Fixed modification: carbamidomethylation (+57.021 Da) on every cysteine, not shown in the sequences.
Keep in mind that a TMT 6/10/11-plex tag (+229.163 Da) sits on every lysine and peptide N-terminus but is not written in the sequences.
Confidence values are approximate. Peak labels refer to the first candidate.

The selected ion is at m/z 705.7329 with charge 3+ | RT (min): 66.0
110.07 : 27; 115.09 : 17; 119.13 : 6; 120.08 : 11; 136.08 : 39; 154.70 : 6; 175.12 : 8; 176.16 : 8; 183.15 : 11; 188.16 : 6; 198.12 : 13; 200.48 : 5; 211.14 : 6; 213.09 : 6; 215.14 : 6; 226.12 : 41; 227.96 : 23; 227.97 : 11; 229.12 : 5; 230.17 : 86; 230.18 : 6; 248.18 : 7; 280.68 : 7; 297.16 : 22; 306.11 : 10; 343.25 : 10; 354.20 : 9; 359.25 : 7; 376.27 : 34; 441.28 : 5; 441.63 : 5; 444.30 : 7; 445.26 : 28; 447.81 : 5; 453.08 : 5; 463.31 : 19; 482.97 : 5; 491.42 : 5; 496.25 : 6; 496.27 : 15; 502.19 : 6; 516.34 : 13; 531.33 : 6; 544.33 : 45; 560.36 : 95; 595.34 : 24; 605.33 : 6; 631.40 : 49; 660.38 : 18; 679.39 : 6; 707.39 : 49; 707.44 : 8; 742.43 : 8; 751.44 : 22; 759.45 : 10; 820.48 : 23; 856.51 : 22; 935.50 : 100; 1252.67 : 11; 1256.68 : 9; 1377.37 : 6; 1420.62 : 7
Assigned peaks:
- y1, 376.27
- y2, 463.31
- y3, 560.36
- y3^2, 280.68
- y4, 631.40
- y5, 759.45
- y6, 856.51
- b2, 445.26
- b3, 544.33
- b4, 707.39
- b5, 820.48
- b6, 935.50
- y1-NH3, 359.25
- y5-NH3, 742.43
- a3, 516.34
- a4, 679.39
- PL-CO internal, 183.15
- PQ-CO internal, 198.12
- PL internal, 211.14
- DP internal, 213.09
- PQ internal, 226.12
- ID internal, 229.12
- PQA internal, 297.16
- imm. Y, 136.08
- whole tag, 230.17
Leading candidate: SQVYIDPLNPQAPSK
Assignment confidence: 99%
Mods: only the fixed ones
Elemental formula: C90[13C]8H157N21[15N]2O28
Calculated monoisotopic mass: 2114.1777 Da
Share of listed intensity explained: 68%
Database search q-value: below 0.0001
Neutral mass: 2114.177 Da
Order not shown by the fragments: S1-Q2, P7-N9

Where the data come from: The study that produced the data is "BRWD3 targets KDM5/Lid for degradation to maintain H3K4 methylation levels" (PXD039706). Sample species: Drosophila melanogaster. Recorded for this sample: material: embryos; time: 18-24 h after egg laying; extract: anti-HA immunoprecipitation; mixed conditions: BRWD3-HA IP and Oregon-R control IP, 3 replicates each. Cleaved with trypsin. MS/MS on Orbitrap Fusion, fragmentation by HCD.